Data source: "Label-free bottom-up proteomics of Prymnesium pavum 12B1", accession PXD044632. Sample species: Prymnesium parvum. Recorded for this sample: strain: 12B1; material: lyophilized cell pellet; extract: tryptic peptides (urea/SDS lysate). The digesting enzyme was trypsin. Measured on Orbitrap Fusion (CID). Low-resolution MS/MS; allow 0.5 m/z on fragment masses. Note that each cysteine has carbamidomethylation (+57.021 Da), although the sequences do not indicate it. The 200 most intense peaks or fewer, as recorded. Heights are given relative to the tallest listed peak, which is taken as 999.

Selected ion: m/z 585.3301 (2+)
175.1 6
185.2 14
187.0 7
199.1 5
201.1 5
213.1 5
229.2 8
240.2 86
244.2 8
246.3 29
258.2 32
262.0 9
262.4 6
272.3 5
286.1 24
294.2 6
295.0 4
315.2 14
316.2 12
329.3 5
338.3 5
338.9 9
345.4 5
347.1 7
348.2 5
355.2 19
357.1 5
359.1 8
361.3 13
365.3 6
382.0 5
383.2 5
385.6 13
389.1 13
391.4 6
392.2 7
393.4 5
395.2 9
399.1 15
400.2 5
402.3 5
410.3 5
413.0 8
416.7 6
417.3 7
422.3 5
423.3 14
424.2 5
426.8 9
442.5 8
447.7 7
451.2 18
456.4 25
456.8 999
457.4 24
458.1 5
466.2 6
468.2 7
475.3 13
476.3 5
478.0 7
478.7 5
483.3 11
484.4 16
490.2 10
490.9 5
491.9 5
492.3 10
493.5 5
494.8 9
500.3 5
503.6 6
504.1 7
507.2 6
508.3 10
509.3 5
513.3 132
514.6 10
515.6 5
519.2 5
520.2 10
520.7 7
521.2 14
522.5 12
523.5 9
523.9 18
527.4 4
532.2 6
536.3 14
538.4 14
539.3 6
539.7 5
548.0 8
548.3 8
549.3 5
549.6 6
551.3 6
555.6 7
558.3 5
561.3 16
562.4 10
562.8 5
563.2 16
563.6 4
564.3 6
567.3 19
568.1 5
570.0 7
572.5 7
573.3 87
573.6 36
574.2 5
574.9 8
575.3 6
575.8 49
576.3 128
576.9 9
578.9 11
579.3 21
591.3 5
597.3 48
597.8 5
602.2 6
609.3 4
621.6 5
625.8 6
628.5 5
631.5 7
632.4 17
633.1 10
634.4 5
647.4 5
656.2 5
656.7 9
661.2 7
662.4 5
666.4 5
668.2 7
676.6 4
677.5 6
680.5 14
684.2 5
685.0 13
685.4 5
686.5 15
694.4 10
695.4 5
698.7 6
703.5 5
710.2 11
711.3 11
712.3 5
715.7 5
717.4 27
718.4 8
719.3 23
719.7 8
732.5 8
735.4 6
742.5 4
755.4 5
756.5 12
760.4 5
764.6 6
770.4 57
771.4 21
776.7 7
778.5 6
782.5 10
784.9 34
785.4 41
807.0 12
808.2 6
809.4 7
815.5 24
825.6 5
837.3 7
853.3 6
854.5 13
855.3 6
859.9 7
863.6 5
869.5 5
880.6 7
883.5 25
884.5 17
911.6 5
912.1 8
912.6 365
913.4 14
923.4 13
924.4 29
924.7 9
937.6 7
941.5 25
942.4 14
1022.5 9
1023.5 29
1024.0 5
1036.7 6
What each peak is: 456.8 y8(2+); 912.6 y8; 513.3 y9(2+); 576.3 precursor-H2O(2+); 573.3 y5; 240.2 b3-H2O; 597.3 b6; 258.2 b3; 924.4 b9; 1023.5 b10; 246.3 y2; 815.5 y7; 579.3 b6-H2O; 913.4 y8 iso1
Likeliest peptide: GSLPEIPMVVK [confident, 99%]
Modifications: none | Calculated mass: 1168.6526 Da | Error: -5.9 ppm | Explained intensity: 53% | Cleavages seen: 6 of 10 | Source protein: Large ribosomal subunit protein uL15/eL18 domain-containing protein (AB1Y20_011636, A0AB34IIM4) | Residues: 115-125 | Organism: Prymnesium parvum | Order taken from the database: G1-S2, E5-I6, P7-V9